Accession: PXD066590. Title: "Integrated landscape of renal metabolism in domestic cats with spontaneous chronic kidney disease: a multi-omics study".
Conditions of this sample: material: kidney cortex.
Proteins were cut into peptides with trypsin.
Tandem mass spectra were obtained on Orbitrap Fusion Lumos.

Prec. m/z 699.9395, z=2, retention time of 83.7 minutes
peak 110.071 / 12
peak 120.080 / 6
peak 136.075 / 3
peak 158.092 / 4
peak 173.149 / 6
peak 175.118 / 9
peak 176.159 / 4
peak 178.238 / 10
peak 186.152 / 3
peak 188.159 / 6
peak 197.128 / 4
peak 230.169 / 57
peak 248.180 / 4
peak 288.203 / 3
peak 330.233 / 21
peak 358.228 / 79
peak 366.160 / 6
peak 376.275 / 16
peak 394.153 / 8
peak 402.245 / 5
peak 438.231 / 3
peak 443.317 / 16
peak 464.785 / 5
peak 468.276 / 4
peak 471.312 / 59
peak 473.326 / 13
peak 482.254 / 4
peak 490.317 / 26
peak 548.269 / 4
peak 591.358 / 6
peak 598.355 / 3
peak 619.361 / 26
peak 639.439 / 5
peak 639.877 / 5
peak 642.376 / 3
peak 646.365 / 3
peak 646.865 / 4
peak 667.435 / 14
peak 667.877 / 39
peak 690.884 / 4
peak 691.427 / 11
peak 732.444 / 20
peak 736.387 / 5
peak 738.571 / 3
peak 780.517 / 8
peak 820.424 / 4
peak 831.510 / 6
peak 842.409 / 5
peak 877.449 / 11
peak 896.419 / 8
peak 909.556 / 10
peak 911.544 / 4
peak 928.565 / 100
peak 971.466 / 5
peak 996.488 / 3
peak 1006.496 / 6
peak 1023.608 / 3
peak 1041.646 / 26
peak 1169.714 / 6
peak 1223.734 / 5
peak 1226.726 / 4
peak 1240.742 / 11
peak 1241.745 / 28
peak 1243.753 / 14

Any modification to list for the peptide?
Yes. Reportable: a TMT 6/10/11-plex tag on the N-terminus and a TMT 6/10/11-plex tag on K8.

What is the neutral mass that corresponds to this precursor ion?
From (m/z − 1.00728) × 2 we get 1397.864 Da.

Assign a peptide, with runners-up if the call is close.
1. (tmt)-QLPVIENK(tmt) (99%)

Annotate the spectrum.
376.275 = y1; 490.317 = y2; 619.361 = y3; 732.444 = y4; 831.510 = y5; 928.565 = y6; 464.785 = y6++; 1041.646 = y7; 358.228 = b1; 471.312 = b2; 667.435 = b4; 780.517 = b5; 909.556 = b6; 1023.608 = b7; 911.544 = y6-NH3; 330.233 = a1; 443.317 = a2; 639.439 = a4; 691.427 = prec-NH3++; 197.128 = PV internal; 230.169 = cleaved tag